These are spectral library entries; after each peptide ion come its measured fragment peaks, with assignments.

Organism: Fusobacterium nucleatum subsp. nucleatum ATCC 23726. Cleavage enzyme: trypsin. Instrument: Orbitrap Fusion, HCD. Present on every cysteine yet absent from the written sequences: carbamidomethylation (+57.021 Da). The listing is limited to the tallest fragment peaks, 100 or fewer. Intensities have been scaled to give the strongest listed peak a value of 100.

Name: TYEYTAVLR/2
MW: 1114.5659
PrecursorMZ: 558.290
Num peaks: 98
129.102 8
130.086 3
136.076 20 Imm-Y
141.102 1
147.113 9
158.093 2 y_1-NH3+
169.134 4
171.113 1 AV internal
171.149 2
173.092 2 TA internal
173.129 1
174.092 2
175.119 14 y_1+
176.107 1
183.113 1
185.092 4
185.165 2 VL-CO internal
192.102 7
193.097 5
197.129 1
199.144 1
200.140 1
201.124 20
213.087 38
213.160 1 VL internal
215.103 1
215.139 2
217.137 4
219.113 2
226.119 1
228.135 3
228.171 2
229.119 8
233.096 1
237.124 100 a_2+
243.134 1
244.130 1
244.166 1
246.182 12
247.108 4 b_2-H2O+
261.091 1
261.156 4
265.119 22 b_2+
271.177 6 y_2-NH3+
272.161 3 TAV internal
275.103 1 YE-H2O internal
284.161 4
288.204 5 y_2+
293.114 5 YE internal
312.156 59
318.145 3 YTA-H2O internal
336.156 1 YTA internal
345.250 11
358.140 2
365.219 2
370.246 2 y_3-NH3+
372.189 2
376.151 5 b_3-H2O+
383.195 1
383.230 12
387.272 5 y_3+
390.199 2
394.162 5 b_3+
401.204 1
407.230 2
411.225 10
429.178 2
435.224 1 YTAV internal
441.283 1 y_4-NH3+
447.188 5
458.310 9 y_4+
460.278 4
465.199 3 EYTA internal
503.284 2
515.331 1
517.310 3
541.347 1 y_5-H2O+
542.331 1 y_5-NH3+
546.258 1
564.268 2
574.321 2
604.368 1
630.394 2
661.353 5
678.395 1
704.411 1 y_6-H2O+
705.400 1 y_6-NH3+
722.421 32 y_6+
744.438 3
772.386 3
789.414 2
807.437 1
833.453 7 y_7-H2O+
851.463 50 y_7+
873.480 7
888.479 2
1004.520 3
1014.526 3 y_8+
Confidence in the match: 99%

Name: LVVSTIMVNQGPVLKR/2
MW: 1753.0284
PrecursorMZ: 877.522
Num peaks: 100
147.113 3
169.133 10 PV-CO internal
173.452 16
175.119 36 y_1+
185.165 61 a_2+
185.174 3
186.124 3
187.108 11 VS internal
187.144 7 TI-CO internal
189.069 5
197.129 5 PV internal
200.140 5
203.121 4
204.134 7
213.160 88 b_2+
215.139 6 TI internal
217.137 7 IM-CO internal
227.176 4
228.135 4
245.132 6 IM internal
252.135 7
254.150 4 GPV internal
262.085 4
266.150 4
270.145 18 VST-H2O internal
284.161 17 STI-H2O internal
288.155 3 VST internal
290.081 11
302.172 8 STI internal
303.214 12 y_2+
310.213 4 PVL internal
312.229 25 b_3+
318.112 14
326.245 6
344.200 4 IMV internal
346.179 3 TIM internal
351.204 4
365.183 4
365.220 8
369.214 5
373.245 5
381.251 6 b_4-H2O+
383.230 19
387.098 4
390.133 3
400.257 18
401.241 6 VSTI internal
404.124 23
416.299 9 y_3+
433.213 5 STIM internal
461.272 6
464.288 16
482.299 19 b_5-H2O+
496.258 4
496.303 13
500.308 5 b_5+
514.271 6
514.324 4
532.280 6
571.330 6 y_10++
577.372 5
595.385 11 b_6-H2O+
608.341 5
609.341 6
612.421 13 y_5+
613.339 4
626.825 3
652.422 3 y_6-NH3+
669.442 36 y_6+
679.384 3
721.914 5 y_13++
722.412 6 y_13++ isotope
726.424 4 b_7-H2O+
744.435 5 b_7+
771.445 6 y_14++
780.420 4
797.501 21 y_7+
823.486 5
824.530 3
894.517 18 y_8-NH3+
911.441 4
911.545 81 y_8+
993.587 8 y_9-NH3+
1009.545 13
1010.613 62 y_9+
1079.611 22
1121.539 5
1124.627 10
1138.583 8
1141.653 100 y_10+
1239.634 22
1254.738 40 y_11+
1338.765 5
1352.723 4
1355.787 24 y_12+
1425.819 3
1426.792 4
1442.820 42 y_13+
1525.860 4
1541.888 23 y_14+
Confidence in the match: 99%

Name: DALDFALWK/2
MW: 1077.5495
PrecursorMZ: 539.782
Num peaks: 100
110.071 5
113.071 2
114.055 2
120.081 29 Imm-F
129.102 11 y_1-H2O+
130.086 11 y_1-NH3+
132.081 1
136.076 6
141.066 15
141.102 4
142.050 2
147.113 19 y_1+
157.134 10 AL-CO internal
158.061 1
159.077 100 a_2+
159.092 24 Imm-W
169.061 3 b_2-H2O+
170.045 1
170.060 4
173.447 1
173.456 4
175.119 4
183.113 5
185.092 2
185.129 6 AL internal
187.072 50 b_2+
187.087 3
187.144 4
191.118 3 FA-CO internal
193.098 2
197.129 2
199.181 3
201.124 8 LD-CO internal
205.098 2
207.113 2
215.140 3
219.113 10 FA internal
223.156 1
229.119 11 LD internal
230.077 1
234.124 2
235.108 10 DF-CO internal
245.126 2
251.151 5
254.151 5
255.135 3
260.197 2
262.152 3
263.103 27 DF internal
270.161 3
272.161 3 a_3+
272.176 6 LW-CO internal
282.146 2 b_3-H2O+
287.176 2
288.171 11
289.119 2
298.156 8
300.156 7 b_3+
300.172 8 LW internal
315.182 6 y_2-H2O+
316.166 14 y_2-NH3+
332.198 10 FAL internal
333.193 72 y_2+
334.141 65 DFA internal
338.183 3
342.203 1
360.192 1
375.236 5
376.188 11 LDF internal
377.147 2
401.220 2
402.203 2
409.221 1
415.184 2 b_4+
419.230 6
429.214 3
446.277 20 y_3+
447.225 30 ALDF internal
475.200 2
490.267 3
515.286 2
517.314 16 y_4+
518.276 4 FALW internal
520.214 1
522.305 4
532.315 3
560.309 4
587.284 2
588.283 3
604.306 7
615.281 1 b_6-H2O+
621.374 2
633.304 6
664.383 25 y_5+
746.389 2
750.414 2
751.375 4
761.401 2 y_6-H2O+
779.411 36 y_6+
892.494 13 y_7+
Confidence in the match: 99%

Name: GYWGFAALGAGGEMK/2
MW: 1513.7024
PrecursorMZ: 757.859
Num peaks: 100
129.066 7
129.102 100 y_1-H2O+
130.065 7
130.086 14 y_1-NH3+
136.076 31 Imm-Y
147.113 21 y_1+
159.092 99 Imm-W
169.134 5
170.060 5
173.451 5
175.119 6
183.113 6
187.087 6
193.098 20 a_2+
197.129 6
199.181 6
200.140 8
201.124 74
216.098 11
226.083 7 GGE-H2O internal
226.119 14
227.082 5
227.176 5
228.135 5
229.119 54
242.151 7 ALG internal
242.187 6
244.093 17 GGE internal
244.109 16
244.130 20
257.198 8
275.208 31
276.135 9 GFA internal
278.154 19 y_2+
283.141 11
293.114 5
311.172 6
315.130 5 AGGE internal
329.183 9
339.203 5
342.203 8
346.156 6
347.172 6 GFAA internal
354.142 5
357.214 8
372.152 10
372.177 5
389.186 5 y_3-H2O+
391.177 6 WGF internal
400.220 6
418.210 5
429.199 6
440.215 7
445.315 16
446.204 10 y_4-H2O+
457.234 9
464.193 8 b_4+
464.220 7 y_4+
470.299 4
478.264 6
485.235 6
521.240 27 y_5+
529.336 8
542.283 9
558.399 12
570.771 6
574.300 5
586.849 6
592.277 13 y_6+
643.392 8
649.299 49 y_7+
673.368 5
680.399 6
687.442 10
698.410 13
728.384 6
762.383 28 y_8+
783.464 7
785.406 6
816.485 29
827.454 6
833.420 31 y_9+
854.406 14
871.431 5
898.490 8
904.458 28 y_10+
911.558 5
929.568 33
951.424 6
956.494 5
969.441 7
986.460 8
1051.525 11 y_11+
1057.663 17
1108.549 20 y_12+
1122.525 6
1126.601 6
1140.534 24
1172.688 23
1285.774 9
Confidence in the match: 98%